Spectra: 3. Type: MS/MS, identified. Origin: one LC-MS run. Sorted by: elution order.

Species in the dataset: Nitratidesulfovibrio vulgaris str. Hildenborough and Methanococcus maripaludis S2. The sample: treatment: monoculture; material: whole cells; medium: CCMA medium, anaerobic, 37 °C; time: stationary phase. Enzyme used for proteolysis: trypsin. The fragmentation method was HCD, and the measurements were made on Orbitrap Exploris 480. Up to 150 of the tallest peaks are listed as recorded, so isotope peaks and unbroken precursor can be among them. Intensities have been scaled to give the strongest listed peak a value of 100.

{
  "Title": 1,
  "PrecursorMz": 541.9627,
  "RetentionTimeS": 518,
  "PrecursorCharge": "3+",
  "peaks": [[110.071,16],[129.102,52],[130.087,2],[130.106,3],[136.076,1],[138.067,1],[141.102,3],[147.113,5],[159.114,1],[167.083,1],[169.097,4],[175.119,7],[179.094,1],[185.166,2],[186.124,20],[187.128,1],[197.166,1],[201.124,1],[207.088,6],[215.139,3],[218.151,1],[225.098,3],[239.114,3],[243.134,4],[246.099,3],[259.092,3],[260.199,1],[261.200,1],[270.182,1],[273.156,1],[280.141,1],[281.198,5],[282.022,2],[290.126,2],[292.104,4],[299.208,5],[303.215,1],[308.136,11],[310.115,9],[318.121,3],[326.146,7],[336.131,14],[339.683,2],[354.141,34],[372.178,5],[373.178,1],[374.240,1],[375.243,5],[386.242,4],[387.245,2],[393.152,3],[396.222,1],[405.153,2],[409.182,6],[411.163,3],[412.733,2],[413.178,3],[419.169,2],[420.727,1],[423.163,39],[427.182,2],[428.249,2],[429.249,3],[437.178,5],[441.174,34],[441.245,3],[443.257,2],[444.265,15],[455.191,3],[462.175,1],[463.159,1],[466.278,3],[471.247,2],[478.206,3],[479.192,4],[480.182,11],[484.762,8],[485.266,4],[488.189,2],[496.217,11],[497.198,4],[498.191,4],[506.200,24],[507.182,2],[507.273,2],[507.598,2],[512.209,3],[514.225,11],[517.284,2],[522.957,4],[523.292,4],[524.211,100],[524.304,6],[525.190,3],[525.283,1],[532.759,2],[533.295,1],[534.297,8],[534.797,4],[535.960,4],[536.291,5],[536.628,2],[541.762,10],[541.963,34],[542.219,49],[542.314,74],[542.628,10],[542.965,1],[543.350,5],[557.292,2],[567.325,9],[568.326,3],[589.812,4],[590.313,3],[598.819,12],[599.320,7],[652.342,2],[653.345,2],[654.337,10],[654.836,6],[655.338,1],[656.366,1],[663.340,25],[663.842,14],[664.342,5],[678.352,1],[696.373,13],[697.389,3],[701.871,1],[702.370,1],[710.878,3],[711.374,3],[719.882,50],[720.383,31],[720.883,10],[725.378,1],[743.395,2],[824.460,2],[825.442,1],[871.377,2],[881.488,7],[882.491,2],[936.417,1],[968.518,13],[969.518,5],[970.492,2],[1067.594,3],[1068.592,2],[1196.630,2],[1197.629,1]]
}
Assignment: GKLEEVSGKETYKR - very high, 99%
Explained peaks:
136.076,Y immonium
141.102,b3-H2O 2+
169.097,b2-NH3
175.119,y1
186.124,b2
187.128,b2 isotope
273.156,SGK internal
281.198,b3-H2O
299.208,b3
303.215,y2
339.683,y5-H2O 2+
372.178,LEE internal
373.178,LEE internal isotope
412.733,y6 2+
428.249,b4
441.245,y7 2+
466.278,y3
471.247,LEEV internal
484.762,y8 2+
485.266,y8 2+ isotope
522.957,y13 3+
523.292,y13 3+ isotope
534.297,y9 2+
534.797,y9 2+ isotope
535.960,parent-H2O 3+
536.291,parent-NH3 3+
536.628,parent-NH3 3+ isotope
541.963,parent 3+
557.292,b5
567.325,y4
568.326,y4 isotope
589.812,y10-H2O 2+
590.313,y10-H2O 2+ isotope
598.819,y10 2+
599.320,y10 2+ isotope
654.337,y11-H2O 2+
654.836,y11-H2O 2+ isotope
655.338,y11-H2O 2+ 2nd isotope
656.366,b6
663.340,y11 2+
663.842,y11 2+ isotope
664.342,y11 2+ 2nd isotope
678.352,y5-H2O
696.373,y5
710.878,y12-H2O 2+
711.374,y12-NH3 2+
719.882,y12 2+
720.383,y12 2+ isotope
720.883,y12 2+ 2nd isotope
725.378,b13 2+
743.395,b7
824.460,y6
881.488,y7
882.491,y7 isotope
968.518,y8
969.518,y8 isotope
1067.594,y9
1068.592,y9 isotope
1196.630,y10
1197.629,y10 isotope

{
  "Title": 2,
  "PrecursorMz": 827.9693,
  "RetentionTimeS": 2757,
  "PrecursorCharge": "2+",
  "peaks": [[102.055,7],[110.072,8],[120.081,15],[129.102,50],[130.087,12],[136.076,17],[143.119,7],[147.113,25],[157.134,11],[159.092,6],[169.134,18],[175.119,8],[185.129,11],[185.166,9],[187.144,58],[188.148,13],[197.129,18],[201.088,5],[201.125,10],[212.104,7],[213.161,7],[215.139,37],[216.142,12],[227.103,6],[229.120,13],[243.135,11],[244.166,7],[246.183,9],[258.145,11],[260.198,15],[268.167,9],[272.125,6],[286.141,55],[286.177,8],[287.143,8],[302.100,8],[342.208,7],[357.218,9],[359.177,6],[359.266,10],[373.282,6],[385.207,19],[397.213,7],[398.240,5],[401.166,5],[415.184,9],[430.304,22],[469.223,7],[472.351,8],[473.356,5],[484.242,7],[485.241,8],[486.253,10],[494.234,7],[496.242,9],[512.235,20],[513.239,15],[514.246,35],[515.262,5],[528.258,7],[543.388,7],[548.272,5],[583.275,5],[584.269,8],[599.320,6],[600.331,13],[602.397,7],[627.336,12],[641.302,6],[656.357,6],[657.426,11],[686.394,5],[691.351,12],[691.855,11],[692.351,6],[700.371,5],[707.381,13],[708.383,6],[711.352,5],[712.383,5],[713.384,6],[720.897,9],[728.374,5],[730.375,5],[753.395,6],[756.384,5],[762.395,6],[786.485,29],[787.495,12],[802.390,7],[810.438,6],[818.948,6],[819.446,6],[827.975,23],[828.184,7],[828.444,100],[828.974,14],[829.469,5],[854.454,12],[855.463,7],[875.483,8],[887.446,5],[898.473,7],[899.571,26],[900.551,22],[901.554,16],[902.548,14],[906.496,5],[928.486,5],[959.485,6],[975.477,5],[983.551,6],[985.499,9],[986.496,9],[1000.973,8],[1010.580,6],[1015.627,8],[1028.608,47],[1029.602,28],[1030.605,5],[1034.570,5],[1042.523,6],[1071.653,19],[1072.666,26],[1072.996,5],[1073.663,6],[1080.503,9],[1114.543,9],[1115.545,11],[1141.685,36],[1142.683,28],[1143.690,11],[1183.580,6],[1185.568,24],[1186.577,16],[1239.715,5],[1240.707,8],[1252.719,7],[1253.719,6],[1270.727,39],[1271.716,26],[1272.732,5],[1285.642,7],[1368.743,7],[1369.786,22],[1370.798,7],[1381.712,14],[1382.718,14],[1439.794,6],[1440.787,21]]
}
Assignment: GDIVEIEIENIGILK - very high, 99%
Explained peaks:
102.055,E immonium
129.102,y1-H2O
130.087,y1-NH3
147.113,y1
258.145,a3
260.198,y2
286.141,b3
287.143,b3 isotope
373.282,y3
385.207,b4
398.240,NIGI internal
430.304,y4
486.253,a5
496.242,b5-H2O
514.246,b5
543.388,y5
627.336,b6
657.426,y6
756.384,b7
786.485,y7
787.495,y7 isotope
1010.580,y9-H2O
1028.608,y9
1141.685,y10
1142.683,y10 isotope
1143.690,y10 2nd isotope
1252.719,y11-H2O
1253.719,y11-H2O isotope
1270.727,y11
1369.786,y12
1370.798,y12 isotope

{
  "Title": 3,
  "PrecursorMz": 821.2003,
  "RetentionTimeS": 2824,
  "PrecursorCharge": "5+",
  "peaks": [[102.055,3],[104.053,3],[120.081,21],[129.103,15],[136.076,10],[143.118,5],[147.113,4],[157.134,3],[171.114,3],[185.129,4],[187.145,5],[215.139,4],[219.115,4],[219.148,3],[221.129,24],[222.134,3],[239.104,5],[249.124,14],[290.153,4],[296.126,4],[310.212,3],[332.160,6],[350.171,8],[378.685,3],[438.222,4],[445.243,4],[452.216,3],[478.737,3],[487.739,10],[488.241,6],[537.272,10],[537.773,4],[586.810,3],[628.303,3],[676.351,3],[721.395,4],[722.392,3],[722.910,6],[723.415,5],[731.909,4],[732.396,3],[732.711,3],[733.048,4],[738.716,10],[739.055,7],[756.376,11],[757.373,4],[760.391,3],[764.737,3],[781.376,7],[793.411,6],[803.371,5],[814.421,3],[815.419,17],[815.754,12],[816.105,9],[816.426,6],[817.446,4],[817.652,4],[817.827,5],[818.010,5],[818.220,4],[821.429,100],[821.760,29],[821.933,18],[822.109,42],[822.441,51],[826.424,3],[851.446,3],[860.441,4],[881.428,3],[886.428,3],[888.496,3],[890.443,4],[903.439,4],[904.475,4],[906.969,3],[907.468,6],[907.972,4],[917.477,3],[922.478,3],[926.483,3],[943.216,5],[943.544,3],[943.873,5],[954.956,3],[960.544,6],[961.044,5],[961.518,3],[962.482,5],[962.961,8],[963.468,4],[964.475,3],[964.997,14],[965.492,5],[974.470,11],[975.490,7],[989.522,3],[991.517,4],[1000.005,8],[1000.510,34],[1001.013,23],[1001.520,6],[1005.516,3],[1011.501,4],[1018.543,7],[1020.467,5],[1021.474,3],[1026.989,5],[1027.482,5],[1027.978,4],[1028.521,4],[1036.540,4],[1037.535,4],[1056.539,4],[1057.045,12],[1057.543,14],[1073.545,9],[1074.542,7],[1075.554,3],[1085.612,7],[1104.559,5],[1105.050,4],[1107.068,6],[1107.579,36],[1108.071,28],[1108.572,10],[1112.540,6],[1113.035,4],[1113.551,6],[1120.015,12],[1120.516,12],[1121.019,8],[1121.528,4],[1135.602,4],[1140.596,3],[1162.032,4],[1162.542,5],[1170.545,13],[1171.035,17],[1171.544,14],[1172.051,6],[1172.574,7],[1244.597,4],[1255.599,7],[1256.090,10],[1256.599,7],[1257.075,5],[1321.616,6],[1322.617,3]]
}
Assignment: VRGEGEQFAVVFAAMGITGEESNYFM(+15.99)DEFKKTGALEK - high, 90%
Explained peaks:
102.055,E immonium
104.053,M immonium
120.081,b2-NH3 2+
129.103,y1-H2O
136.076,Y immonium
147.113,y1
290.153,FAA internal
378.685,b7 2+
452.216,b8 2+
478.737,b9-H2O 2+
487.739,b9 2+
488.241,b9 2+ isotope
537.272,b10 2+
537.773,b10 2+ isotope
586.810,b11 2+
628.303,b6
756.376,b7
757.373,b7 isotope
903.439,b8
962.482,y16 2+
974.470,b9
1026.989,y17 2+
1027.482,y17 2+ isotope
1027.978,y17 2+ 2nd isotope
1073.545,b10
1074.542,b10 isotope
1075.554,b10 2nd isotope
1120.015,y19 2+
1120.516,y19 2+ isotope
1121.019,y19 2+ 2nd isotope
1121.528,y19 2+ 3rd isotope
1162.032,y20-NH3 2+
1162.542,y20-NH3 2+ isotope
1170.545,y20 2+
1255.599,y22 2+
1256.090,y22 2+ isotope
1256.599,y22 2+ 2nd isotope